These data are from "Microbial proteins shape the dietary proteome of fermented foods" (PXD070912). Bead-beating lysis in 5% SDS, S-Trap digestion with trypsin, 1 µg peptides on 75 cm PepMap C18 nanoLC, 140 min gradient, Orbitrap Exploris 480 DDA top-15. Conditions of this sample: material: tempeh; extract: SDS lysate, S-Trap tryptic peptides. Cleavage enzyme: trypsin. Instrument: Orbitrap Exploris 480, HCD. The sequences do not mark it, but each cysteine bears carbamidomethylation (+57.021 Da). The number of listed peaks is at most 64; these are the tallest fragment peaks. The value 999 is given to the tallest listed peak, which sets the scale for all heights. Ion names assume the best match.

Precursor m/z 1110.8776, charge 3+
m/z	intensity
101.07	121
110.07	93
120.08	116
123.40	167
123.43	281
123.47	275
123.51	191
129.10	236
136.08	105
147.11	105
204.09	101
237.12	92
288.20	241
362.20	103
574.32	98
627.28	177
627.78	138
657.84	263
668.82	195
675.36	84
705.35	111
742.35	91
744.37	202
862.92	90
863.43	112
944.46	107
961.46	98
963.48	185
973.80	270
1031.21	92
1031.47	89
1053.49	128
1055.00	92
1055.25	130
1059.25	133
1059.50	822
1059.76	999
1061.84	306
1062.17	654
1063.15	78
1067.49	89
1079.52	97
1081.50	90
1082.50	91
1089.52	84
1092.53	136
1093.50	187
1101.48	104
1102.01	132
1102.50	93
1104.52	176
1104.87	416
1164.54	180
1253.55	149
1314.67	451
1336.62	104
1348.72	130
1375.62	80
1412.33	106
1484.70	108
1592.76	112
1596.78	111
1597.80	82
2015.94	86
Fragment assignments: 147.11 y1 +K, 362.20 y3 +SQ, 705.35 y7, 961.46 y9 +QQ, 1314.67 y12 +PQK, 657.84 y12^2+, 1079.52 b9, 1336.62 b11 +QE, 668.82 b11^2+, 742.35 b12^2+ +F, 1596.78 b13 +L, 862.92 b14^2+ +Q, 944.46 b15^2+ +Y, 2015.94 b16 +Q, 1484.70 b25^2+, 129.10 y1-18, 237.12 y4-17^2+, 1053.49 y18-17^2+, 1104.52 p-18^3+, 1104.87 p-17^3+, 101.07 immonium Q, 120.08 immonium F, 136.08 immonium Y
Top hit: RFYLAGNQEQEFLQYQPQKQQGGTQSQK isolated at M+1
Assignment confidence: favoured, 70%
Also possible: RFYLAGNQEQEFLQYQ[+0.9840]PQKQQGGTQSQK - outside chance, 15%
Observed mass: 3329.611 Da (M+1 peak)